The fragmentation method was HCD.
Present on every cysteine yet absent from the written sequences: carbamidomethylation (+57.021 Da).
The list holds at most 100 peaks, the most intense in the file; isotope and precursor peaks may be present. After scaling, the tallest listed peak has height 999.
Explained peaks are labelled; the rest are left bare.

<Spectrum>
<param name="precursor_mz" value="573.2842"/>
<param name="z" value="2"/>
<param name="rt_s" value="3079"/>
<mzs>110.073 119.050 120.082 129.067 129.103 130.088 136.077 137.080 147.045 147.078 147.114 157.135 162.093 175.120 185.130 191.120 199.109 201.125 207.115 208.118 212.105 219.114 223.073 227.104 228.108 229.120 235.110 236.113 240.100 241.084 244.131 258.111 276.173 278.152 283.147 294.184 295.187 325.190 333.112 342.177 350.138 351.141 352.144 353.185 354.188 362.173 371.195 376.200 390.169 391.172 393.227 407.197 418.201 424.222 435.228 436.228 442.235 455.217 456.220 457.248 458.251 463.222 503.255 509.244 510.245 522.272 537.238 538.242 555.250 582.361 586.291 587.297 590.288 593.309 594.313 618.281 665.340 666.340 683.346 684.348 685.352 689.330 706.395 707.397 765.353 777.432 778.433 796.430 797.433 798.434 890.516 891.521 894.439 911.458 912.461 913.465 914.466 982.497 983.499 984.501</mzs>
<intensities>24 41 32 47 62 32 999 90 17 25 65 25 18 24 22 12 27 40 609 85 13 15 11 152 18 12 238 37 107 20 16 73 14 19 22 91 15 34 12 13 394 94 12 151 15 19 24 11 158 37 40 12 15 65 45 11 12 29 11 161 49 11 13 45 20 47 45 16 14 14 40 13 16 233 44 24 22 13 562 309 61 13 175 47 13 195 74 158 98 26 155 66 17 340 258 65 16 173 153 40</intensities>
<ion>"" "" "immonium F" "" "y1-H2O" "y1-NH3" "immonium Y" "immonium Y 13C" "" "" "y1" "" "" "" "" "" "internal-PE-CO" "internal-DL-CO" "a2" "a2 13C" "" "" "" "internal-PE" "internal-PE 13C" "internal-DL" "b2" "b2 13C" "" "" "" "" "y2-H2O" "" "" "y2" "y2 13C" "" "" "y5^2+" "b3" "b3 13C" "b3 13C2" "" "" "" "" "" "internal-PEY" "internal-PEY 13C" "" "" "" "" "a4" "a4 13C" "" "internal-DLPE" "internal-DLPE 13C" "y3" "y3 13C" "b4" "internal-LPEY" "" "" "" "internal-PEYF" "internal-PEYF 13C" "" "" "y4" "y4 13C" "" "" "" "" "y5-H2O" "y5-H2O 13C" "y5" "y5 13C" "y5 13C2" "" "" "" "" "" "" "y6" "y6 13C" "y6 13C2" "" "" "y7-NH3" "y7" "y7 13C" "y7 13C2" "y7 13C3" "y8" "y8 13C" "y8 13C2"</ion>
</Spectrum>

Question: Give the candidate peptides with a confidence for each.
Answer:
1. YADLPEYFK - 99%

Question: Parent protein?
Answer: Protein FAM118B (FAM118B, Q9BPY3), residues 307 to 315.

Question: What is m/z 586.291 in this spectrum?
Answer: m/z 586.291 is labelled y4, which refers to the last 4 residues (EYFK), charge 1+.

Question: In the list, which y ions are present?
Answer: y1, y2, y3, y4, y5, y6, y7 and y8.